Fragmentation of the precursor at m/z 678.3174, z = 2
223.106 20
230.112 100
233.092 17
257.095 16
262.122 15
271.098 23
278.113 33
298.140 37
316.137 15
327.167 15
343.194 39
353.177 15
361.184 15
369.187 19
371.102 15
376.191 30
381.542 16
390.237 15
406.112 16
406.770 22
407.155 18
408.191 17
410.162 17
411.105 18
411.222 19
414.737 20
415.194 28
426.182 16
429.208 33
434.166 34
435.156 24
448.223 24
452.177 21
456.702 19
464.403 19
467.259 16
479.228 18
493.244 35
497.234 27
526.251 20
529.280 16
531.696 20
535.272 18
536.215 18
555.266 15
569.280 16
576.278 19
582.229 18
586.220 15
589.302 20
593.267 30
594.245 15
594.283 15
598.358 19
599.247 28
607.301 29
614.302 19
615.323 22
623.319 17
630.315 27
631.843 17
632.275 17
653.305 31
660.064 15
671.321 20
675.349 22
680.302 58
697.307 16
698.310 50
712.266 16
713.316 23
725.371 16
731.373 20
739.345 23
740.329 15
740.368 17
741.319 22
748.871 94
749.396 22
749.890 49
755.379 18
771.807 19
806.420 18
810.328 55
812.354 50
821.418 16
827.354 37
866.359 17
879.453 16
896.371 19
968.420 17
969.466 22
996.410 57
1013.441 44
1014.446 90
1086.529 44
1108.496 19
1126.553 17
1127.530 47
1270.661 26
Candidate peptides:
1. NSSYFVEWIPN | almost certain
Modified residues: none; Calculated monoisotopic mass: 1354.6194 Da; Bond coverage: 6 of 10; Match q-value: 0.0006; Observed mass: 1354.620 Da; Termini: one end was not made by the enzyme; Residues whose order the peaks leave open: N1-Y4, P10-N11
Ion assignments: y2 (230.112), y3 (343.194), y4 (529.280), b4 (452.177), b5 (599.247), b6 (698.310), b7 (827.354), b8 (1013.441), y6-NH3 (740.368), b4-H2O (434.166), b4-NH3 (435.156), b5-NH3 (582.229), b6-H2O (680.302), b7-NH3 (810.328), b8-NH3 (996.410), b9-H2O (1108.496), VEW internal (415.194)

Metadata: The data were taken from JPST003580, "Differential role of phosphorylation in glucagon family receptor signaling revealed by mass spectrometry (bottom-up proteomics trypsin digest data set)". Organism(s): Homo sapiens. Recorded for this sample: strain: FreeStyle 293-F; material: cells; treatment: vehicle (DMSO); time: 10 min. Digestion protease: trypsin.